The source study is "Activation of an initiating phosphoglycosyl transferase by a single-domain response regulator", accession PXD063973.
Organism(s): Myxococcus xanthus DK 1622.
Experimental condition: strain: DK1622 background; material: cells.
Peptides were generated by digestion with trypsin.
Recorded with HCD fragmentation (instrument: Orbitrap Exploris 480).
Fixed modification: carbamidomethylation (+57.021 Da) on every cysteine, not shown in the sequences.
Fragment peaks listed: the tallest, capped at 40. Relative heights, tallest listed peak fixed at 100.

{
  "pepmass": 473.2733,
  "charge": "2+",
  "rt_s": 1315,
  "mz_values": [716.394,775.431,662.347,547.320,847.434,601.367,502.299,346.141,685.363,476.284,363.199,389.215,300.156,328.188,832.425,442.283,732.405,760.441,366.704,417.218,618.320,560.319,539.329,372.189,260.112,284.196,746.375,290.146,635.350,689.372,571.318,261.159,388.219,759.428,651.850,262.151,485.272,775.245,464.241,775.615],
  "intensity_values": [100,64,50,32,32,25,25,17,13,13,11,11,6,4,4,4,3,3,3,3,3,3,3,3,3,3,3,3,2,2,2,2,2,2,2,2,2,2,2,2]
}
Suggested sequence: AVLDALTSR (secure, 99%)
Modifications: none; Formula: C40H72N12O14; Intensity explained: 40%; Bonds covered: 6 of 8; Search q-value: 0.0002; Protein match: non-specific serine/threonine protein kinase (MXAN_2680, Q1D8X6); Species: Myxococcus xanthus; Residues whose order the peaks leave open: A1-V2, S8-R9
Matched peaks:
262.151 y2
284.196 b3
300.156 int. LDA
328.188 int. VLD
363.199 y3
388.219 y7++
476.284 y4
547.320 y5
662.347 y6
775.431 y7
Another precursor seems to contribute: VMDVLVDR (2+), giving y2 290.146, b3 346.141, y3 389.215, y4 502.299, y5 601.367, y6 716.394, y7 847.434